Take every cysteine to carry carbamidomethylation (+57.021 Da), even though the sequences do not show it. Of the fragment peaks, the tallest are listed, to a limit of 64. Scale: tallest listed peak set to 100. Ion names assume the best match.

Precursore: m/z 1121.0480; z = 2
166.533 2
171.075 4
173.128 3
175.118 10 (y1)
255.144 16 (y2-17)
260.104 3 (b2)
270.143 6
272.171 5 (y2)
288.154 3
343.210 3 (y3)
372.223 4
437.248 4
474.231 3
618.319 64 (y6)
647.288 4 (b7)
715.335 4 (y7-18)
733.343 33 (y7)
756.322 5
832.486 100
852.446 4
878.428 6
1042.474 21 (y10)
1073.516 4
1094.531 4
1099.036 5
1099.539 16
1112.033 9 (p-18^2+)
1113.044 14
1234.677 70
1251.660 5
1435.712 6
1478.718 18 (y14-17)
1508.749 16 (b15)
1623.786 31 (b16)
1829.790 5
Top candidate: VCTTAGGVPVTRPPDDSTSAPR
Chance of being right: 90%
Modified residues: only the fixed ones
Theoretical neutral mass: 2240.0855 Da
Precursor mass error: -1.8 ppm
Backbone bonds with an ion: 8 of 21
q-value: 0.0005
Protein's organism: Homo sapiens
Observed mass: 2240.081 Da

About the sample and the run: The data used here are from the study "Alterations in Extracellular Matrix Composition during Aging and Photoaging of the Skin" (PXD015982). This sample is of Homo sapiens origin. enzyme=trypsin. The measurements were made on LTQ Orbitrap Velos.